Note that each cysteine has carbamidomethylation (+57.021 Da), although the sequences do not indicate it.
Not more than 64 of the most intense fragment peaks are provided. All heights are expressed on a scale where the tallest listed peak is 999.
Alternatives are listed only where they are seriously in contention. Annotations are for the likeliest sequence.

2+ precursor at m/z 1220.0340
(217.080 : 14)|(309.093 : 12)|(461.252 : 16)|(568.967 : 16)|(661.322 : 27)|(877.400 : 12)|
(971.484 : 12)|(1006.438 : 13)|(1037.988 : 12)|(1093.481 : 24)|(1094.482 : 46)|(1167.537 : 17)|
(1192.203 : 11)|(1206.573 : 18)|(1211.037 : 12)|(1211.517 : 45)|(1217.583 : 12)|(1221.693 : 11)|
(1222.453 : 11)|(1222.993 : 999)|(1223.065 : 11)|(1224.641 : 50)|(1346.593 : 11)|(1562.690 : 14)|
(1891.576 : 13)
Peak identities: y6 (661.322); y8 (877.400); y9 (1006.438); y10 (1093.481); y11 (1206.573); b12 (1346.593); b14 (1562.690); y21-H2O++ (1167.537); prec-H2O++ (1211.037); prec-NH3++ (1211.517)
Sequence: STDQSVDEEELISEDTPQSSSR 0.30; else STDQSVDEEEIISEDTPQSSSR 0.30

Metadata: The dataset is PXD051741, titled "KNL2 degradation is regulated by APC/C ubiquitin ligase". The sample material stems from Arabidopsis thaliana. Experimental condition: extract: IgG bead affinity purification, in-gel tryptic digest. The peptides result from digestion with trypsin. The measurements were made on maXis.